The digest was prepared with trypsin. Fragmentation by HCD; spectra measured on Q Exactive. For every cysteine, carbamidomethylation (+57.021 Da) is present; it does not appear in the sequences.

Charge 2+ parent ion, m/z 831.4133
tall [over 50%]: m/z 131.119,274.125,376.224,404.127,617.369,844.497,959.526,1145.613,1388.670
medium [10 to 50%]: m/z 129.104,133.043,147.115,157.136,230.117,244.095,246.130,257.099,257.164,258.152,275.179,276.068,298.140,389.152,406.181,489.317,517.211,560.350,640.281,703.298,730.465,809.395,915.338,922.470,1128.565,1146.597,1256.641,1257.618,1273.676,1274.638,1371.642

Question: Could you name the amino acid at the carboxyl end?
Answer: It is lysine (K).

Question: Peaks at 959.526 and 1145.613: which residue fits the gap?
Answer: The peaks are 186.087 apart, matching tryptophan (W) with residue mass 186.079.

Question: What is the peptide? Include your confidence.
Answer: ICDQWDNLGALTQK [0.99]

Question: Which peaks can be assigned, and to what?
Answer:
y1-H2O: 129.104
C(cam) immonium: 133.043
y1: 147.115
internal TQ: 230.117
internal DQ: 244.095
a2: 246.130
y2-H2O: 257.164
y2-NH3: 258.152
b2: 274.125
y2: 275.179
internal CD: 276.068
y3: 376.224
b3: 389.152
internal CDQ: 404.127
y4: 489.317
b4: 517.211
y5: 560.350
y6: 617.369
b5: 703.298
y7: 730.465
y8: 844.497
b7-NH3: 915.338
y9: 959.526
y10-NH3: 1128.565
y10: 1145.613
y11-NH3: 1256.641
y11: 1273.676
y12-NH3: 1371.642
y12: 1388.670

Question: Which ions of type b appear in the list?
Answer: b2, b3, b4 and b5.

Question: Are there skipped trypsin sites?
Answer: None were missed.